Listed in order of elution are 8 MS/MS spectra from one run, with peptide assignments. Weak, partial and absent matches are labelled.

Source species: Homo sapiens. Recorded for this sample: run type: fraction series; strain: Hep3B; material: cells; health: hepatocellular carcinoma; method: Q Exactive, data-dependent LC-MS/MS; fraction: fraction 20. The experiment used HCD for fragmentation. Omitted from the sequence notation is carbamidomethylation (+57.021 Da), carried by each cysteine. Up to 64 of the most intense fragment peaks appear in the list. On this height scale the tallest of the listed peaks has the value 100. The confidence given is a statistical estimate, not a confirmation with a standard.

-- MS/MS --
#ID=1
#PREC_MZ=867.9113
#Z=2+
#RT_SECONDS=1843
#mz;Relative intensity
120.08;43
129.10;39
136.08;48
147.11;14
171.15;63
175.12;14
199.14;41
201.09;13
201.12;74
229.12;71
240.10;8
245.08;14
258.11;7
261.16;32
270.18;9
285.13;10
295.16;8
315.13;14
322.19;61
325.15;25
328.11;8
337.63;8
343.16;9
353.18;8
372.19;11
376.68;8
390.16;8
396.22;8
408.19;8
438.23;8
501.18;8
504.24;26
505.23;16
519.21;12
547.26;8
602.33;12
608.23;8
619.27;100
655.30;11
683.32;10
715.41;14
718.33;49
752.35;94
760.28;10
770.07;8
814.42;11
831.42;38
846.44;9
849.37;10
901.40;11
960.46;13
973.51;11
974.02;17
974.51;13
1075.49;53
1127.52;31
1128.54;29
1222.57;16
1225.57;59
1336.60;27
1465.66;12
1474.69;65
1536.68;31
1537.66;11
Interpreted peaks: 147.11 = y1 +K, 261.16 = y2 +N, 504.24 = y4 +NE, 619.27 = y5 +N(+0.98), 718.33 = y6 +V, 831.42 = y7 +I, 960.46 = y8 +E, 1075.49 = y9 +D, 1222.57 = y10 +F, 1336.60 = y11 +N, 1465.66 = y12 +E, 1536.68 = y13 +A, 199.14 = b2 +VV, 270.18 = b3 +A, 1474.69 = b13, 129.10 = y1-H2O, 372.19 = y3-H2O, 171.15 = a2, 201.09 = int(AE), 245.08 = int(DE), 315.13 = int(AEN), 505.23 = int(FDEI), 120.08 = imm. F
Assignment: VVAENFDEIVN(+0.98)NENK (0.65); alternatively VVAENFDEIVNN(+0.98)ENK (0.30)
The doubt is over which residue is modified.

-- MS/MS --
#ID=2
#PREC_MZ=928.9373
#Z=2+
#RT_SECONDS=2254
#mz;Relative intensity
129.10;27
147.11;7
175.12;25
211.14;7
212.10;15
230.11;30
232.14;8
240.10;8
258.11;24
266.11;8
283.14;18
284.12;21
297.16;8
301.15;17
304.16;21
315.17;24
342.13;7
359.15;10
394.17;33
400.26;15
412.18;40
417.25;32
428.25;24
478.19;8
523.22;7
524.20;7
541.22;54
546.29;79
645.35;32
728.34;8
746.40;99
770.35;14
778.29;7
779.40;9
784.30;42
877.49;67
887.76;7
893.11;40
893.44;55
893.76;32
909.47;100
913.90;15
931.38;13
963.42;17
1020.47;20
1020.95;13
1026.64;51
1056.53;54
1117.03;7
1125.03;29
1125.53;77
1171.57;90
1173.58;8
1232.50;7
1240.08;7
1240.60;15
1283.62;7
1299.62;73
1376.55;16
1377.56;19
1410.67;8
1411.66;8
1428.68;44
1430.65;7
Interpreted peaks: 175.12 = y1 +R, 304.16 = y2 +E, 417.25 = y3 +L, 546.29 = y4 +E, 645.35 = y5 +V, 746.40 = y6 +T, 909.47 = y7 +Y, 1056.53 = y8 +F, 1171.57 = y9 +D, 1299.62 = y10 +Q, 1428.68 = y11 +E, 301.15 = b3 +QAT, 770.35 = y12-NH3++, 283.14 = b3-H2O, 284.12 = b3-NH3, 412.18 = b4-NH3, 541.22 = b5-NH3, 784.30 = b7-NH3, 931.38 = b8-NH3, 212.10 = int(TQ-H2O), 230.11 = int(TQ), 240.10 = int(QE-H2O), 258.11 = int(QE)
Assignment: QATQEQDFYTVELER (0.95)
Modified residues: none
Error: +0.7 ppm
Share of listed intensity explained: 56%
Bonds covered: 12 of 14

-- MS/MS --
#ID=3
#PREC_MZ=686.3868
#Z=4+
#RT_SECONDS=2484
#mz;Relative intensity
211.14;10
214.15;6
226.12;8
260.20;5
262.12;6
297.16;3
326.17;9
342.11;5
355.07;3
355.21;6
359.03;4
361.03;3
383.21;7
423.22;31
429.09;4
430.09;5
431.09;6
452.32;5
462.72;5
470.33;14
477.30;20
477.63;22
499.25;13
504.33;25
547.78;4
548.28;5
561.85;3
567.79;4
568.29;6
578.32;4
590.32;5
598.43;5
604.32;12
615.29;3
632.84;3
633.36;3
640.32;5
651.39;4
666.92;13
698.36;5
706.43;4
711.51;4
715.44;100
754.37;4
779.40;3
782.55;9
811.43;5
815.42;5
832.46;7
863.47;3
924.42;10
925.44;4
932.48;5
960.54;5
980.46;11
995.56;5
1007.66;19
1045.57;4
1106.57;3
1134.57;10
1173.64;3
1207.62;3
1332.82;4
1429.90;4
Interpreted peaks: 260.20 = y2 +LK, 470.33 = y4 +PI, 598.43 = y5 +K, 711.51 = y6 +I, 782.55 = y7 +A, 1007.66 = y9 +PQ, 504.33 = y9++, 561.85 = y10++ +D, 1332.82 = y12 +PL, 666.92 = y12++, 715.44 = y13++ +P, 477.30 = y13+++, 452.32 = y4-H2O, 706.43 = y13-H2O++, 211.14 = int(PL), 226.12 = int(PQ), 297.16 = int(PQA), 326.17 = int(DPL), 423.22 = int(DPLP), 633.36 = int(PLPPLD), 477.63 = y13+++ 13C
Assignment: (+42.01)-M(+15.99)IWWANKDPLPPLDPQAIKPILK (0.90)
Modified residues: acetylation on the N-terminus and oxidation on M1
Error: +7.4 ppm
Share of listed intensity explained: 58%
Bonds covered: 9 of 22

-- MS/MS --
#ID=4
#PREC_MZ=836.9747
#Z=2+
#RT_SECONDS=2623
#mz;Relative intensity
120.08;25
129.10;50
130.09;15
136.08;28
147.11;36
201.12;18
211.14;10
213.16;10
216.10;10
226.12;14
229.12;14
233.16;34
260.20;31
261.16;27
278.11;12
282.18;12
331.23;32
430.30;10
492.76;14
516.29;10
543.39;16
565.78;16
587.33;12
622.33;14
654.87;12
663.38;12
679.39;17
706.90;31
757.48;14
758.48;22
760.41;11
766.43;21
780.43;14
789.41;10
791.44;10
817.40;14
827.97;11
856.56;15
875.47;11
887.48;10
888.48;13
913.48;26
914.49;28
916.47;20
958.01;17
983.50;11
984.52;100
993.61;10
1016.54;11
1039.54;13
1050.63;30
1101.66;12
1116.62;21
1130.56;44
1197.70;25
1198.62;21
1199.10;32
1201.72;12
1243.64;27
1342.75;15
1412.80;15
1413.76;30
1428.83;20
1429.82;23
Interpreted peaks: 147.11 = y1 +K, 260.20 = y2 +L, 331.23 = y3 +A, 430.30 = y4 +V, 543.39 = y5 +I, 757.48 = y7 +VD, 856.56 = y8 +V, 993.61 = y9 +H, 1050.63 = y10 +G, 1197.70 = y11 +F, 663.38 = y12++ +Q, 1412.80 = y13 +S, 706.90 = y13++, 780.43 = y14++ +F, 261.16 = b2 +LF, 817.40 = b7, 916.47 = b8 +V, 1130.56 = b10 +VD, 565.78 = b10++, 1243.64 = b11 +I, 622.33 = b11++, 1413.76 = b13 +VA, 129.10 = y1-H2O, 130.09 = y1-NH3, 654.87 = y12-NH3++, 233.16 = a2, 789.41 = a7, 888.48 = a8, 827.97 = p-H2O++, 201.12 = int(DI-CO), 213.16 = int(IV), 216.10 = int(SQ), 229.12 = int(DI), 120.08 = imm. F
Assignment: LFSQFGHVVDIVALK (0.99)
Modified residues: none
Error: +0.0 ppm
Share of listed intensity explained: 55%
Bonds covered: 13 of 14

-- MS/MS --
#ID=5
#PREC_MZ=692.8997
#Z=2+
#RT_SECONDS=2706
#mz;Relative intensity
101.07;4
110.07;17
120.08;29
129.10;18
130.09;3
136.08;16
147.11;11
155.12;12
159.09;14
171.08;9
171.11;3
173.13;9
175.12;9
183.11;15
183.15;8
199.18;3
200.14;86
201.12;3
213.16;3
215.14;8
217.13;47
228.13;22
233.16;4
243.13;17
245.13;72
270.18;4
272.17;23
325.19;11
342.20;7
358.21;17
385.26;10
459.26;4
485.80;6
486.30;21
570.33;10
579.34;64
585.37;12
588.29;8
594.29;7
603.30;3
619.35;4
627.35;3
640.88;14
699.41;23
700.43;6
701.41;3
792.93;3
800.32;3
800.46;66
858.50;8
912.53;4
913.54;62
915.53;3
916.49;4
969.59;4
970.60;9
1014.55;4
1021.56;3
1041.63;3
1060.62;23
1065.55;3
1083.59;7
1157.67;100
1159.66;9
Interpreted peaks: 175.12 = y1 +R, 272.17 = y2 +P, 385.26 = y3 +L, 486.30 = y4 +T, 585.37 = y5 +V, 699.41 = y6 +N, 800.46 = y7 +T, 913.54 = y8 +L, 1060.62 = y9 +F, 1157.67 = y10 +P, 579.34 = y10++, 228.13 = b2 +NL, 325.19 = b3 +P, 570.33 = y10-H2O++, 200.14 = a2, 173.13 = int(VT-CO), 183.11 = int(VT-H2O), 201.12 = int(VT), 215.14 = int(LT), 217.13 = int(PF-CO), 245.13 = int(PF), 358.21 = int(LPF), 459.26 = int(PFLT), 120.08 = imm. F
Assignment: NLPFLTNVTLPR (0.99)
Modified residues: none
Error: -1.9 ppm
Share of listed intensity explained: 73%
Bonds covered: 10 of 11

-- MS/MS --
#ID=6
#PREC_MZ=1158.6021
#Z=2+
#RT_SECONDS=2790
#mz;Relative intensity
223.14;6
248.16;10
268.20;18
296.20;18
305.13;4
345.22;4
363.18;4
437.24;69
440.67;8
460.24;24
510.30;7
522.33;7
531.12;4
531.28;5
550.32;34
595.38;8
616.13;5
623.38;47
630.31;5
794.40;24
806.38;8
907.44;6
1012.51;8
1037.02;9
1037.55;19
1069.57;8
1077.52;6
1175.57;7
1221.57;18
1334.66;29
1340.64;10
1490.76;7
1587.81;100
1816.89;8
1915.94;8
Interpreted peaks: 248.16 = y2 +TK, 363.18 = y3 +D, 460.24 = y4 +P, 531.28 = y5 +A, 806.38 = y8 +SGM, 907.44 = y9 +T, 1221.57 = y12 +NTV, 1334.66 = y13 +I, 1490.76 = y15 +GV, 1587.81 = y16 +P, 794.40 = y16++
Assignment: (+42.01)-M(+15.99)VLVDLPGVINTVTSGMAPDTK (0.90)
Modified residues: acetylation on the N-terminus and oxidation on M1
Error: +6.2 ppm
Share of listed intensity explained: 42%
Bonds covered: 10 of 21

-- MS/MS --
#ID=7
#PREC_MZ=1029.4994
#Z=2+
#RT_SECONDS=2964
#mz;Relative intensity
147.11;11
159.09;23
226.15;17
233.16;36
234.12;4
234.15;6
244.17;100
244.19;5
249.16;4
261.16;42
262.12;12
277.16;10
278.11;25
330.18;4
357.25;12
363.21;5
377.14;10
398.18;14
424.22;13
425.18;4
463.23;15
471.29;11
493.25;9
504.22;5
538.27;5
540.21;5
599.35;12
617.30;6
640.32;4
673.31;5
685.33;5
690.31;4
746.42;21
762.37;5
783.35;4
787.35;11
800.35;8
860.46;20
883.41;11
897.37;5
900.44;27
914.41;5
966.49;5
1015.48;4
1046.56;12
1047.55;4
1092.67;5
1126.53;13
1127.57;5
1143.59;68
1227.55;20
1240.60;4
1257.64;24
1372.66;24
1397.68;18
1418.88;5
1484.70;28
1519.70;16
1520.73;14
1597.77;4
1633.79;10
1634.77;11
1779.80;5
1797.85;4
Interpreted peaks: 147.11 = y1 +K, 244.17 = y2 +P, 357.25 = y3 +I, 471.29 = y4 +N, 599.35 = y5 +Q, 746.42 = y6 +F, 860.46 = y7 +N, 1046.56 = y8 +W, 1143.59 = y9 +P, 1257.64 = y10 +N, 1372.66 = y11 +D, 1633.79 = y13 +NF, 261.16 = b2 +FL, 424.22 = b3 +Y, 538.27 = b4 +N, 685.33 = b5 +F, 800.35 = b6 +D, 914.41 = b7 +N, 226.15 = y2-H2O, 1240.60 = y10-NH3, 1779.80 = y14-NH3, 897.37 = b7-NH3, 233.16 = a2, 234.12 = int(NF-CO), 249.16 = int(LY-CO), 262.12 = int(NF), 277.16 = int(LY), 278.11 = int(YN), 377.14 = int(NFD), 398.18 = int(NPW), 425.18 = int(YNF), 504.22 = int(NFQN), 540.21 = int(YNFD), 673.31 = int(PWNFQ), 787.35 = int(PWNFQN), 159.09 = imm. W
Assignment: FLYNFDNPWNFQNIPK isolated at M+1 (0.90)
Modified residues: none
Share of listed intensity explained: 70%
Bonds covered: 14 of 15

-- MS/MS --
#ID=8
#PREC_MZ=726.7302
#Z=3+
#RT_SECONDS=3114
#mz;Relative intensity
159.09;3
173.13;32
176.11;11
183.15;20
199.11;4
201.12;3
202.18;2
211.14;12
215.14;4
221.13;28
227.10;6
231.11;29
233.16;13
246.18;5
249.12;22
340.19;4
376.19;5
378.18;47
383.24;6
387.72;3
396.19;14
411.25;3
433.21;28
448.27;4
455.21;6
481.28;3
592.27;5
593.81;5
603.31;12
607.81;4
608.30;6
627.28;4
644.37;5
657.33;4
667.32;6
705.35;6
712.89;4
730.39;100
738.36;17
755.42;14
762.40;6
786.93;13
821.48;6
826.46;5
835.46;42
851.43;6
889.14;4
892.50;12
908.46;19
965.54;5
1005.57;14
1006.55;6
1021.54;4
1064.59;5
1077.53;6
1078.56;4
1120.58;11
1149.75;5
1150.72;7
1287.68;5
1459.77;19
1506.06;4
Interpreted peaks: 246.18 = y2 +VK, 383.24 = y3 +H, 755.42 = y6 +MQL, 1005.57 = y8 +HI, 1120.58 = y9 +D, 1459.77 = y12 +PEI, 730.39 = y12++, 786.93 = y13++ +L, 835.46 = y14++ +P, 965.54 = y16++ +FL, 249.12 = b2 +FT, 396.19 = b3 +F, 826.46 = y14-H2O++, 231.11 = b2-H2O, 378.18 = b3-H2O, 221.13 = a2, 183.15 = int(LP-CO), 199.11 = int(PE-CO), 211.14 = int(LP), 227.10 = int(PE), 340.19 = int(LPE), 455.21 = int(PEID), 592.27 = int(PEIDH), 705.35 = int(PEIDHI)
Assignment: FTFLPLPEIDHIMQLHVK (0.99)
Modified residues: none
Error: -0.9 ppm
Share of listed intensity explained: 61%
Bonds covered: 10 of 17